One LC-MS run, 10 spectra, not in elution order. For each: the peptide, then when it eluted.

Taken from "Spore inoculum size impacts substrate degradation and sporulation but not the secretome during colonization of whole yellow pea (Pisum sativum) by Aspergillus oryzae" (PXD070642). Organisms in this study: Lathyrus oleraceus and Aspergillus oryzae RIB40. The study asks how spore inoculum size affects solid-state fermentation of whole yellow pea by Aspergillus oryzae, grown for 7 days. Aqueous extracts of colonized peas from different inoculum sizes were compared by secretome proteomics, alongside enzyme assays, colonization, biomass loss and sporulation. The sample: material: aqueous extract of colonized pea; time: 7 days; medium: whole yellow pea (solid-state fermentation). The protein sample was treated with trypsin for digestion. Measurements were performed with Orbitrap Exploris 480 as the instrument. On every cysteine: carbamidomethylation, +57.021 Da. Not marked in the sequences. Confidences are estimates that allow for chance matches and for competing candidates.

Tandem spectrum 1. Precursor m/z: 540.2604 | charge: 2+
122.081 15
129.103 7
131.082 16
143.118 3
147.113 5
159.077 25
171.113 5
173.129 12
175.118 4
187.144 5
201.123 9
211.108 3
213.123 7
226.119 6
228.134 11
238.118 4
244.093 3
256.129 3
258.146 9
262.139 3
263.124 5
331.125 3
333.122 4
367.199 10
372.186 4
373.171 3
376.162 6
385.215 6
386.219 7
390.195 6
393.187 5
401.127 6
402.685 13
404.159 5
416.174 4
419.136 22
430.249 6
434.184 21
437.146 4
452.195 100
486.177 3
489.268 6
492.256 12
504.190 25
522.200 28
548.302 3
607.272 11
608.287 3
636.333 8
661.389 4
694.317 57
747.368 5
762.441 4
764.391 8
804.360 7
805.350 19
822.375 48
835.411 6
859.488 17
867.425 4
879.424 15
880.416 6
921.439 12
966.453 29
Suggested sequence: SAVQSDVW(diox)R
Estimated probability: 0.90
Marked peaks: 131.082 = a2; 159.077 = b2; 175.118 = y1; 258.146 = b3; 331.125 = internal-QSD; 376.162 = y2-NH3; 393.187 = y2; 402.685 = y6-H2O 2+; 492.256 = y3; 694.317 = y5; 804.360 = y6-H2O; 805.350 = y6-NH3; 822.375 = y6; 921.439 = y7
Eluted at 32.6 min

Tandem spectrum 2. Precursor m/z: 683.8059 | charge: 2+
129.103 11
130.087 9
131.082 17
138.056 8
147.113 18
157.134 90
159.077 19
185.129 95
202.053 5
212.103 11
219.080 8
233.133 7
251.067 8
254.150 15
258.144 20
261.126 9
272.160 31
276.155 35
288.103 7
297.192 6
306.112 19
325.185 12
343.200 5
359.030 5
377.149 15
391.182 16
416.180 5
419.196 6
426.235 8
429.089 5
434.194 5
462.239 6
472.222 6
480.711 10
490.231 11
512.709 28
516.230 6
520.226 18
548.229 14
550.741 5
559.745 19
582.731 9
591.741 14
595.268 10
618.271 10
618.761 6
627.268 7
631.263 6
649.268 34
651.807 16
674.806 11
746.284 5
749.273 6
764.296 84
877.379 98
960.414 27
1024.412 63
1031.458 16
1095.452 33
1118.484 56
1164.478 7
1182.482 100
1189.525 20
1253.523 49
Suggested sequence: IASAM(ox)LDEEDEK
Estimated probability: 0.99
Marked peaks: 129.103 = y1-H2O; 130.087 = y1-NH3; 131.082 = internal-AS-CO; 147.113 = y1; 157.134 = a2; 159.077 = internal-AS; 185.129 = b2; 219.080 = internal-AM(ox); 233.133 = internal-M(ox)L-CO; 254.150 = b3-H2O; 258.144 = y2-H2O; 261.126 = internal-M(ox)L; 272.160 = b3; 276.155 = y2; 288.103 = internal-SAM(ox)-H2O; 306.112 = internal-SAM(ox); 325.185 = b4-H2O; 343.200 = b4; 377.149 = internal-ASAM(ox); 391.182 = y3; 419.196 = internal-SAM(ox)L; 426.235 = b5-CH4SO; 462.239 = a5; 472.222 = b5-H2O; 480.711 = y8-CH4SO 2+; 490.231 = b5; 512.709 = y8 2+; 516.230 = y9-CH4SO 2+; 520.226 = y4; 548.229 = y9 2+; 559.745 = y10-CH4SO 2+; 591.741 = y10 2+; 595.268 = y11-CH4SO 2+; 627.268 = y11 2+; 631.263 = y5-H2O; 649.268 = y5; 651.807 = precursor-CH4SO 2+; 674.806 = precursor-H2O 2+; 746.284 = y6-H2O; 764.296 = y6; 877.379 = y7; 960.414 = y8-CH4SO; 1024.412 = y8; 1031.458 = y9-CH4SO; 1095.452 = y9; 1118.484 = y10-CH4SO; 1164.478 = y10-H2O; 1182.482 = y10; 1189.525 = y11-CH4SO; 1253.523 = y11
Eluted at 26.8 min

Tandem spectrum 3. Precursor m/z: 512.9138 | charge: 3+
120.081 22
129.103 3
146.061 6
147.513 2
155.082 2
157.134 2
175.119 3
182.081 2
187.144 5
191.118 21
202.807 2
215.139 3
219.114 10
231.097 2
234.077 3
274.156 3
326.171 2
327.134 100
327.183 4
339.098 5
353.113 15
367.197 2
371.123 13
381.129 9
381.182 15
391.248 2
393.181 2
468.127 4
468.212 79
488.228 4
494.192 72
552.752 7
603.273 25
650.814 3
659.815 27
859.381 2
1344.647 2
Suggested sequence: AFLTEVDGEDRER
Estimated probability: 0.99
Marked peaks: 120.081 = imm F; 175.119 = y1; 191.118 = a2; 219.114 = b2; 381.182 = y6 2+; 488.228 = y8 2+; 552.752 = y9 2+; 603.273 = y10 2+; 650.814 = y11-H2O 2+; 659.815 = y11 2+
Eluted at 40.0 min

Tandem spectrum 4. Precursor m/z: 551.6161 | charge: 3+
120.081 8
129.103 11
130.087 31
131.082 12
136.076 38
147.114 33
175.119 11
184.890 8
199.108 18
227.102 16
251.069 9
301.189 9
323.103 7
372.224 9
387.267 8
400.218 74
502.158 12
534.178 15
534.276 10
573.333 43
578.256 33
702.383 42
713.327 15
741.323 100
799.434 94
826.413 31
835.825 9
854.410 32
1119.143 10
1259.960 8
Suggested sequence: ERYEYIPEADVIR
Estimated probability: 0.99
Marked peaks: 136.076 = imm Y; 175.119 = y1; 199.108 = internal-PE-CO; 227.102 = internal-PE; 387.267 = y3; 400.218 = y7 2+; 573.333 = y5; 578.256 = b4; 702.383 = y6; 713.327 = a5; 741.323 = b5; 799.434 = y7; 826.413 = a6; 854.410 = b6
Eluted at 50.6 min

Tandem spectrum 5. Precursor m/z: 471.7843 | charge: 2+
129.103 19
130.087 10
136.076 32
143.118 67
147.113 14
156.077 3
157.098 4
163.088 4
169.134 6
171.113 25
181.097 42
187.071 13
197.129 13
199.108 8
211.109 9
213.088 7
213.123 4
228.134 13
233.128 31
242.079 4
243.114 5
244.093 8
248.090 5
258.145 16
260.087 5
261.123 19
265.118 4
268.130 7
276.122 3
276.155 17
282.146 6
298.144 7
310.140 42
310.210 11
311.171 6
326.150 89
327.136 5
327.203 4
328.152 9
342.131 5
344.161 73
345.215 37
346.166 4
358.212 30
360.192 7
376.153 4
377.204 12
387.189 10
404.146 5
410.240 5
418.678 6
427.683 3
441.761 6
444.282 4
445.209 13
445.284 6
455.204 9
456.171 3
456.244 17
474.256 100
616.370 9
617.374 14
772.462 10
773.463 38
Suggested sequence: AVGVATVPTK
Estimated probability: 0.99
Marked peaks: 129.103 = y1-H2O; 130.087 = y1-NH3; 143.118 = a2; 147.113 = y1; 171.113 = b2; 228.134 = b3; 327.203 = b4; 345.215 = y3; 444.282 = y4; 616.370 = y6; 772.462 = y8
Eluted at 28.7 min

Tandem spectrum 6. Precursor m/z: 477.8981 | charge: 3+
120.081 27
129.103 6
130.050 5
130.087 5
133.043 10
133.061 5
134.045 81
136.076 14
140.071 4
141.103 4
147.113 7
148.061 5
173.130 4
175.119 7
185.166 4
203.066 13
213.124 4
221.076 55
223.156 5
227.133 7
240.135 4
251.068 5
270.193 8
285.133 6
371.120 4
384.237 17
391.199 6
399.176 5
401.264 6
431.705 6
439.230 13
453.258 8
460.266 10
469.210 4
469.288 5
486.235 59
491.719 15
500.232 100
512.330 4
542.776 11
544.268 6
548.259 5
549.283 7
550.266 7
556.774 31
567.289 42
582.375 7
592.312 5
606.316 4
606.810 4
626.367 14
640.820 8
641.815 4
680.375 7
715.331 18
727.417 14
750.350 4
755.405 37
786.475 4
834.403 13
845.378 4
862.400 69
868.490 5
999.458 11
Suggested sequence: RINCGNFHLVSD
Estimated probability: 0.99
Marked peaks: 120.081 = imm F; 133.043 = imm C(cam); 134.045 = y1; 203.066 = y2-H2O; 221.076 = y2; 270.193 = b2; 285.133 = internal-FH; 384.237 = b3; 399.176 = internal-NFH; 431.705 = b7 2+; 491.719 = b8-NH3 2+; 500.232 = b8 2+; 544.268 = b4; 548.259 = b9-NH3 2+; 556.774 = b9 2+; 606.316 = b10 2+; 640.820 = b11-H2O 2+; 715.331 = b6; 834.403 = a7; 845.378 = b7-NH3; 862.400 = b7; 999.458 = b8
Eluted at 41.2 min

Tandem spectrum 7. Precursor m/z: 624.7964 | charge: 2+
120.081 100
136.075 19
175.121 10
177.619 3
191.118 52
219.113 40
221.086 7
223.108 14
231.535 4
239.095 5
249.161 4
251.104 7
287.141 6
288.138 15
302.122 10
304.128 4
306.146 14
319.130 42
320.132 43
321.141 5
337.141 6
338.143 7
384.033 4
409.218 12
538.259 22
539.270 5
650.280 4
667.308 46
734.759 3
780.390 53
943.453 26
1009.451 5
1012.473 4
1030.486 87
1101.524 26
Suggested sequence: FASYLEEYAR
Estimated probability: 0.99
Marked peaks: 120.081 = imm F; 136.075 = imm Y; 175.121 = y1; 191.118 = a2; 219.113 = b2; 223.108 = internal-SY-CO; 251.104 = internal-SY; 288.138 = b3-H2O; 306.146 = b3; 409.218 = y3; 538.259 = y4; 650.280 = y5-NH3; 667.308 = y5; 780.390 = y6; 943.453 = y7; 1012.473 = y8-H2O; 1030.486 = y8; 1101.524 = y9
Eluted at 53.9 min

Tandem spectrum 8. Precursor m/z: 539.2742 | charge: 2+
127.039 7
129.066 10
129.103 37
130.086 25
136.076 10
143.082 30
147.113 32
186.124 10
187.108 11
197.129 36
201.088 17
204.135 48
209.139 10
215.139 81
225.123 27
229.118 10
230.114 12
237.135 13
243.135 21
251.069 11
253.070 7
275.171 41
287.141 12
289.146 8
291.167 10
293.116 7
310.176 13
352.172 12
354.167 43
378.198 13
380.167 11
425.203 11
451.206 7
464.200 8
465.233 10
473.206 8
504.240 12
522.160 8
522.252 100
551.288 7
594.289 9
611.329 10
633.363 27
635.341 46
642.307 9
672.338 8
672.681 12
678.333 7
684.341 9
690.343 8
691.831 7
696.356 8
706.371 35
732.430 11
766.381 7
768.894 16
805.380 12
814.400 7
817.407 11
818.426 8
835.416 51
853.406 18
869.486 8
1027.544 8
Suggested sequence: EIEALGSSSGK
Estimated probability: 0.99
Marked peaks: 129.103 = y1-H2O; 130.086 = y1-NH3; 147.113 = y1; 186.124 = y2-H2O; 187.108 = y2-NH3; 201.088 = internal-EA; 204.135 = y2; 215.139 = a2; 225.123 = b2-H2O; 243.135 = b2; 291.167 = y3; 354.167 = b3-H2O; 378.198 = y4; 425.203 = b4-H2O; 465.233 = y5; 504.240 = y6-H2O; 522.252 = y6; 635.341 = y7; 706.371 = y8; 817.407 = y9-H2O; 835.416 = y9
Eluted at 27.5 min

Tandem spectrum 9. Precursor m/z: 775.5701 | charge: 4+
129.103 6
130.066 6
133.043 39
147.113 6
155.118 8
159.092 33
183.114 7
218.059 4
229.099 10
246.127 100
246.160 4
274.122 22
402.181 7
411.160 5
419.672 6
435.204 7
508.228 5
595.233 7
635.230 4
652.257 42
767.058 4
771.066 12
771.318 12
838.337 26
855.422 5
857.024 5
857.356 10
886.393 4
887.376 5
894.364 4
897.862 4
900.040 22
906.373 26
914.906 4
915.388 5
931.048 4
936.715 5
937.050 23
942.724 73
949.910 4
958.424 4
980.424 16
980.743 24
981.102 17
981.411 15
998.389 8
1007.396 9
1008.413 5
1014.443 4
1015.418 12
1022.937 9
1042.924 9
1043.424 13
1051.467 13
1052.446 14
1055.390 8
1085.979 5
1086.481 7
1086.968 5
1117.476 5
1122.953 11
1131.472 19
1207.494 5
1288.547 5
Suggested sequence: CLQERPACASDERPTGSEGCWGCCQK
Estimated probability: 0.99
Marked peaks: 129.103 = y1-H2O; 133.043 = a1; 147.113 = y1; 159.092 = imm W; 218.059 = internal-GC; 246.127 = a2; 274.122 = b2; 402.181 = b3; 411.160 = y6-NH3 2+; 419.672 = y6 2+; 435.204 = y3; 508.228 = b8 2+; 595.233 = y4; 635.230 = y5-NH3; 652.257 = y5; 771.066 = precursor-H2O 4+; 771.318 = precursor-NH3 4+; 838.337 = y6; 855.422 = b7; 857.024 = y22 3+; 857.356 = y22 3+ iso1; 886.393 = b15 2+; 897.862 = y15-NH3 2+; 900.040 = y23 3+; 906.373 = y15 2+; 914.906 = b16 2+; 942.724 = y24 3+; 949.910 = b17-NH3 2+; 958.424 = b17 2+; 980.424 = y25 3+; 998.389 = y17-H2O 2+; 1007.396 = y17 2+; 1014.443 = b18-NH3 2+; 1022.937 = b18 2+; 1042.924 = y18 2+; 1043.424 = y18 2+ iso1; 1051.467 = b19 2+; 1055.390 = y8; 1086.481 = b9; 1122.953 = b20-NH3 2+; 1131.472 = b20 2+; 1288.547 = b11
Eluted at 30.1 min

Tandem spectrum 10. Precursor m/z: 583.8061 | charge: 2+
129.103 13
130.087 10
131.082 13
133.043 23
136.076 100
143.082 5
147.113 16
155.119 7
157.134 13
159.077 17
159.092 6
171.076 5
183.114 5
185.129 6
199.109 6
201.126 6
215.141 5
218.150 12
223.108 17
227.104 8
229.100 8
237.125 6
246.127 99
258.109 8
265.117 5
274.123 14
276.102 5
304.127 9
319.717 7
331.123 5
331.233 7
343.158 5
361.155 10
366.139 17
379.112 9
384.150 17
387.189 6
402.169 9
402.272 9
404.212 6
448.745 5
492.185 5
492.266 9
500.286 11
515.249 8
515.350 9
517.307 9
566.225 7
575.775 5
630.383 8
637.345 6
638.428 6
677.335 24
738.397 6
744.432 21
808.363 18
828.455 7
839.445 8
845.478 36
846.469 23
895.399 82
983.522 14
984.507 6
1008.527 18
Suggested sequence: ASYTNDIALAK
Estimated probability: 0.99
Marked peaks: 129.103 = y1-H2O; 130.087 = y1-NH3; 131.082 = a2; 136.076 = imm Y; 147.113 = y1; 159.077 = b2; 201.126 = y2-NH3; 218.150 = y2; 304.127 = b3-H2O; 331.123 = internal-TND; 331.233 = y3; 402.272 = y4; 515.350 = y5; 630.383 = y6; 744.432 = y7; 828.455 = y8-NH3; 845.478 = y8; 1008.527 = y9
Eluted at 40.1 min